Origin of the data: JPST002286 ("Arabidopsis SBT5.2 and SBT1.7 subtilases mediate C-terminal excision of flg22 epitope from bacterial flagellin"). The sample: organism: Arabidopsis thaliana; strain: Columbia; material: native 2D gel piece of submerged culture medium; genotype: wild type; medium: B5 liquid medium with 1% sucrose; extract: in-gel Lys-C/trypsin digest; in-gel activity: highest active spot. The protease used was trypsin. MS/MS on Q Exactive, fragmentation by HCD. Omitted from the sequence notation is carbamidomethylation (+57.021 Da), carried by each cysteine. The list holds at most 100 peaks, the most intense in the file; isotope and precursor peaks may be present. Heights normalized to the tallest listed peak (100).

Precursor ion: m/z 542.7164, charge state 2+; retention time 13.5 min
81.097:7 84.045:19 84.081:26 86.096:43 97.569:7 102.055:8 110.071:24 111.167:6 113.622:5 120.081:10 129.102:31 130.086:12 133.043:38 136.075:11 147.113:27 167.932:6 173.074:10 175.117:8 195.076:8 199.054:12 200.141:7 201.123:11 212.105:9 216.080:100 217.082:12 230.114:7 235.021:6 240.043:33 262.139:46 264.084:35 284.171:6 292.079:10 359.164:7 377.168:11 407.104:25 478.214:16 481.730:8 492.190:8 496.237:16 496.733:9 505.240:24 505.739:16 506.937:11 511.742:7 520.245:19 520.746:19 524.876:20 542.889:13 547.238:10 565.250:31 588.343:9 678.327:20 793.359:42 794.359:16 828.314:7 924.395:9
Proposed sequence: CMDLSTDDK
How sure: 0.99
Close rivals: none
Calculated mass: 1083.4213 Da
Precursor mass error: -2.8 ppm
Share of listed intensity explained: 49%
Bonds covered: 8 of 8
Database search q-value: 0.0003
Residues whose order the peaks leave open: none
Identified fragments:
| m/z | ion |
|---|---|
| 84.081 | Imm-K-NH3 |
| 86.096 | Imm-L/I |
| 129.102 | y1-H2O |
| 130.086 | y1-NH3 |
| 133.043 | a1 |
| 147.113 | y1 |
| 201.123 | LS internal |
| 217.082 | TD internal |
| 262.139 | y2 |
| 264.084 | a2 |
| 292.079 | b2 |
| 377.168 | y3 |
| 407.104 | b3 |
| 478.214 | y4 |
| 547.238 | y5-H2O |
| 565.250 | y5 |
| 678.327 | y6 |
| 793.359 | y7 |
| 794.359 | y7 13C |
| 924.395 | y8 |